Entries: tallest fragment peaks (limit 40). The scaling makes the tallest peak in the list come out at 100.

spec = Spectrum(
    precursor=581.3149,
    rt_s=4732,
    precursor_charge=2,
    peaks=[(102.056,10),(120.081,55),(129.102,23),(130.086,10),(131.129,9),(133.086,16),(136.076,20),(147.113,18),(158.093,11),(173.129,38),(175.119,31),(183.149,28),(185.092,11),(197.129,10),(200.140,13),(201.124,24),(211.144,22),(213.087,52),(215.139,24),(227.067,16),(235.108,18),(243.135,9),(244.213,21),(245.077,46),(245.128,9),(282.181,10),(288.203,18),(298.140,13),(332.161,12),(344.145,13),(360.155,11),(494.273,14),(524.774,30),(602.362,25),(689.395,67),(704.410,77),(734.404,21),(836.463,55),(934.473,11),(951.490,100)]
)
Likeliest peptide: LPN[Deamidated]FSSLNLR [99%]
Molecular formula: C52H84N14O16; Monoisotopic mass: 1160.6190 Da; Precursor error: -3.2 ppm; Matched intensity: 59%; Cleavages seen: 7 of 9; From protein: Vimentin (VIM, P08670); Observed mass: 1160.615 Da; Residues the ladder does not order: S6-N8
Fragment matches:
mz,ion
951.490,y8
689.395,y6
120.081,imm. F
836.463,y7
213.087,internal PN[Deamidated]
173.129,internal SL-CO
175.119,y1
524.774,y9++
183.149,a2
602.362,y5
201.124,internal SL
211.144,b2
288.203,y2
235.108,internal FS
185.092,internal PN[Deamidated]-CO
158.093,y1-NH3
360.155,internal PN[Deamidated]F

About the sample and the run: Taxon: Homo sapiens. Sample details: material: primary macrophages; treatment: influenza A virus infection (H3N2 Udorn); time: 6 h; extract: phosphopeptide enrichment (iron affinity); method: Q Exactive positive DDA top10 HCD, 110 min gradient. Fragmentation was done with HCD.